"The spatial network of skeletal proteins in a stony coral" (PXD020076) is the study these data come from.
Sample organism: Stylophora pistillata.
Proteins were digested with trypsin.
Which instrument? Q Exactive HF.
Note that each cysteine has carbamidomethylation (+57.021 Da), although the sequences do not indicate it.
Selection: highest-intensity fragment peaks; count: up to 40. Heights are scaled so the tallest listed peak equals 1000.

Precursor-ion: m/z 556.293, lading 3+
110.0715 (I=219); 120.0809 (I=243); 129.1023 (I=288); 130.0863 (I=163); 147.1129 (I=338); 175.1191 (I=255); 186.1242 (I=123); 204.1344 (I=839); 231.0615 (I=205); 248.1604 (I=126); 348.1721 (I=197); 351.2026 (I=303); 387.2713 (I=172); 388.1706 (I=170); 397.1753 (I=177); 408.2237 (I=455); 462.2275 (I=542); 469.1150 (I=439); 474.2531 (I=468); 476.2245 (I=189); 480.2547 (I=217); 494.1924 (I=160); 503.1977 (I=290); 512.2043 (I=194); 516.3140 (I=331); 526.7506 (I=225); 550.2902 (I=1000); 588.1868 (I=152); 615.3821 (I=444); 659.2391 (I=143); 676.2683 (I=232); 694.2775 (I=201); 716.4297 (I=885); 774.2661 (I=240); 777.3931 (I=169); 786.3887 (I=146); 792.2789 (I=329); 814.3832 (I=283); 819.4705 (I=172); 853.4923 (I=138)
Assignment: LDDRQWHTVEVIR
Estimated confidence: 0.99
Other possibilities: none found
PTMs: none | Elemental formula: C73H115N23O22 | Explained intensity: 39% | Cleavages seen: 8 of 12
Ions assigned:
110.0715 (I=219) imm(H); 120.0809 (I=243) n/a; 129.1023 (I=288) n/a; 130.0863 (I=163) n/a; 147.1129 (I=338) n/a; 175.1191 (I=255) y_1; 186.1242 (I=123) n/a; 204.1344 (I=839) n/a; 231.0615 (I=205) n/a; 248.1604 (I=126) n/a; 348.1721 (I=197) n/a; 351.2026 (I=303) n/a; 387.2713 (I=172) y_3; 388.1706 (I=170) n/a; 397.1753 (I=177) n/a; 408.2237 (I=455) n/a; 462.2275 (I=542) n/a; 469.1150 (I=439) n/a; 474.2531 (I=468) n/a; 476.2245 (I=189) b_7^2+; 480.2547 (I=217) y_11^3+; 494.1924 (I=160) n/a; 503.1977 (I=290) n/a; 512.2043 (I=194) n/a; 516.3140 (I=331) y_4; 526.7506 (I=225) b_8^2+; 550.2902 (I=1000) p-18^3+; 588.1868 (I=152) n/a; 615.3821 (I=444) y_5; 659.2391 (I=143) n/a; 676.2683 (I=232) n/a; 694.2775 (I=201) n/a; 716.4297 (I=885) y_6; 774.2661 (I=240) n/a; 777.3931 (I=169) y_12^2+; 786.3887 (I=146) a_6; 792.2789 (I=329) n/a; 814.3832 (I=283) b_6; 819.4705 (I=172) n/a; 853.4923 (I=138) y_7